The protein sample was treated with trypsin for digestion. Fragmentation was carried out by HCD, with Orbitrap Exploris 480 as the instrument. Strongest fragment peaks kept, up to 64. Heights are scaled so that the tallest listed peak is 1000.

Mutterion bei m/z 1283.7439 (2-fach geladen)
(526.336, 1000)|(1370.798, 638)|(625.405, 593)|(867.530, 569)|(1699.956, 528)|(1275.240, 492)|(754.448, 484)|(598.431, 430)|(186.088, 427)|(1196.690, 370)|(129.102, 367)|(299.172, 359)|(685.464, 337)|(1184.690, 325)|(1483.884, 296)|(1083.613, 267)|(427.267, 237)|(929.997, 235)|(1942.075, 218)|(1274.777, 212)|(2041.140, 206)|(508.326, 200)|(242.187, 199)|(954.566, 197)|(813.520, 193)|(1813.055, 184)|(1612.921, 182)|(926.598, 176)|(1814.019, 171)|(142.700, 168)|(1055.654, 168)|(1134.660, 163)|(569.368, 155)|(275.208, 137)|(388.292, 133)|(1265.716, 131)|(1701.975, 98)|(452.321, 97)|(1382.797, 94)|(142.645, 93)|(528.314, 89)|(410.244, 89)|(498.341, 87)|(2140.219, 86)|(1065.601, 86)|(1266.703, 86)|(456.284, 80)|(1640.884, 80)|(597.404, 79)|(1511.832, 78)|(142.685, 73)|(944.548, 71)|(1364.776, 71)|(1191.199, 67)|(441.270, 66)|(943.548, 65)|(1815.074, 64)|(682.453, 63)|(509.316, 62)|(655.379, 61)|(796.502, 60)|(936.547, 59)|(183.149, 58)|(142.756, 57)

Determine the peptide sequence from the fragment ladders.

The 2+ precursor ion, m/z 1283.7439, has neutral mass 2565.473 Da.

y series, reading in from the C-terminus, initial value water plus a proton (19.018):
y2 275.208: +256.190 = a mass that would fit K + K
y3 388.292: +113.084 = L/I
y5 598.431: +210.139 = tentatively L/I + P, order unknown
y6 685.464: +87.033 = S
y7 813.520: +128.056 = Q
y8 926.598: +113.078 = L/I
y9 1055.654: +129.056 = E
y10 1184.690: +129.036 = E
y12 1370.798: +186.108 = tentatively S + V, order unknown
y13 1483.884: +113.086 = L/I
y14 1612.921: +129.037 = E
y15 1699.956: +87.035 = S
y16 1813.055: +113.099 = L/I
y? 2140.219: +327.164 = a gap (residues unknown)
From the final y ion to the whole peptide (MH+): 426.26 = a gap (residues unknown)

In the b series, reading runs from the N-terminus and begins at a proton (1.007):
b2 186.088: +185.081 = tentatively A + N, or G + Q, order unknown
b3 299.172: +113.084 = L/I
b4 427.267: +128.095 = K
b5 526.336: +99.069 = V
b6 625.405: +99.069 = V
b7 754.448: +129.043 = E
b8 867.530: +113.082 = L/I
b9 954.566: +87.036 = S
b10 1083.613: +129.047 = E
b11 1196.690: +113.077 = L/I
b13 1382.797: +186.107 = tentatively S + V, order unknown
b14 1511.832: +129.035 = E
b15 1640.884: +129.052 = E

That gives <185.081>LKVVELSEL<186.107>EELQS<210.139>L<256.190>; these steps do not settle the rest. Mass does not tell L from I, so L stands for either.

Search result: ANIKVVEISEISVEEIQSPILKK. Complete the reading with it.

AN weighs 185.080, for the gap of 185.081.
SV weighs 186.100, for the gap of 186.107.
PI weighs 210.137, for the gap of 210.139.
KK weighs 256.190, for the gap of 256.190.
Peptide mass: 2565.463 Da (calculated).

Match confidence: near certain, 99%
Peak annotations:
* 129.10 = y1-H2O
* 186.09 = b2
* 242.19 = internal IK
* 275.21 = y2
* 299.17 = b3
* 388.29 = y3
* 410.24 = b4-NH3
* 427.27 = b4
* 441.27 = internal VVEI
* 452.32 = internal PILK
* 456.28 = internal KVVE
* 498.34 = a5
* 508.33 = b5-H2O
* 509.32 = b5-NH3
* 526.34 = b5
* 598.43 = y5
* 625.41 = b6
* 685.46 = y6
* 754.45 = b7
* 796.50 = y7-NH3
* 813.52 = y7
* 867.53 = b8
* 926.60 = y8
* 936.55 = b9-H2O
* 954.57 = b9
* 1055.65 = y9
* 1065.60 = b10-H2O
* 1083.61 = b10
* 1134.66 = y20²⁺
* 1184.69 = y10
* 1191.20 = y21²⁺
* 1196.69 = b11
* 1265.72 = b12-H2O
* 1266.70 = b12-NH3
* 1275.24 = prec-NH3²⁺
* 1364.78 = b13-H2O
* 1370.80 = y12
* 1382.80 = b13
* 1483.88 = y13
* 1511.83 = b14
* 1612.92 = y14
* 1640.88 = b15
* 1699.96 = y15
* 1813.06 = y16
* 1942.08 = y17
* 2041.14 = y18
* 2140.22 = y19